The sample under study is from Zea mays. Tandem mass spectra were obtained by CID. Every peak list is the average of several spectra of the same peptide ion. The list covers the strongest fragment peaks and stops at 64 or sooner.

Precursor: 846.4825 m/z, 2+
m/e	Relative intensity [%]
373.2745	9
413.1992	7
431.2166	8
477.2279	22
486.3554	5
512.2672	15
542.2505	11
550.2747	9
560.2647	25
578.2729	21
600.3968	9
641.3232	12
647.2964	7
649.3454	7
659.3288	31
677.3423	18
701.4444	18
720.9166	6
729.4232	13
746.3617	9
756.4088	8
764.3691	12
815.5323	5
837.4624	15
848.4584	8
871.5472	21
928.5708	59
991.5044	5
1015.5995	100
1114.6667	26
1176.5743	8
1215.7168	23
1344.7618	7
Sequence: FSIETVSGGITNLLLK 0.99
Mods: none
Residues the ladder does not order: F1-S2, G9-I10, L14-K16
Labelled peaks:
1015.60	y10
928.57	y9
659.33	b6-18
1114.67	y11
560.26	b5-18
1215.72	y12
477.23	b4
871.55	y8
578.27	b5
677.34	b6
701.44	y6
837.46	precursor-18(2+)
729.42	y14(2+)
764.37	b7
600.40	y5
550.27	a5
746.36	b7-18
373.27	y3
1344.76	y13
649.35	a6
720.92	y14-17(2+)
991.50	b10
486.36	y4